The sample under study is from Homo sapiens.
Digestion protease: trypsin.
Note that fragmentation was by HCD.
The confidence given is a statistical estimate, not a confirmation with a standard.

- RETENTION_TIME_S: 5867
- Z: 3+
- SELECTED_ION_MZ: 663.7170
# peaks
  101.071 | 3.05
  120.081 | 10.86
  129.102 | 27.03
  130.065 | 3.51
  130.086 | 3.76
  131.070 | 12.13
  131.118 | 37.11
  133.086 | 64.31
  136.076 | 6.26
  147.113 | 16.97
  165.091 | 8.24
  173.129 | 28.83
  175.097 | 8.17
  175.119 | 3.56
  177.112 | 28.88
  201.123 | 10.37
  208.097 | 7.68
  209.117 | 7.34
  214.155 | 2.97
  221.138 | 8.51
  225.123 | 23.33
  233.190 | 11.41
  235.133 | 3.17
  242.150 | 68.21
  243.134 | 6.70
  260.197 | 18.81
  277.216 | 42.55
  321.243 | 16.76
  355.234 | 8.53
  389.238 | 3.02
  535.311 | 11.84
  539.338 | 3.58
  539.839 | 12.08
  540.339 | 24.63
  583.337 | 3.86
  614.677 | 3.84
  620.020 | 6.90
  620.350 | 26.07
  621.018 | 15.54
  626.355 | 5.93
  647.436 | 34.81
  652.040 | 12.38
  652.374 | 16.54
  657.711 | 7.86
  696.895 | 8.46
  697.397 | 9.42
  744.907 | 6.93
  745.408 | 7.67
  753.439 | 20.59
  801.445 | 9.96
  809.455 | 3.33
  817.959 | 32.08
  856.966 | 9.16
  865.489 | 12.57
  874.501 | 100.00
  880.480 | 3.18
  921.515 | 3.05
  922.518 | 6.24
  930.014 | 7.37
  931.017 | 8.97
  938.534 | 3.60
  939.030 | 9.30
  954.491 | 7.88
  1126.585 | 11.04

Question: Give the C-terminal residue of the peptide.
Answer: Lysine, symbol K.

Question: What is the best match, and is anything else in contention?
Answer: LQLELSKVREEFKELK
Match confidence: high

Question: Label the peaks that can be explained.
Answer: 101.071 = imm Q, 120.081 = imm F, 129.102 = y1-18, 130.086 = y1-17, 147.113 = y1, 214.155 = a2, 225.123 = b2-17, 242.150 = b2, 260.197 = y2, 355.234 = b3, 389.238 = y3, 583.337 = y14^3, 657.711 = prec-18^3, 696.895 = y11^2, 697.397 = y11^2 iso1, 753.439 = y12^2, 817.959 = y13^2, 856.966 = b14-17^2, 874.501 = y14^2, 930.014 = y15-17^2, 938.534 = y15^2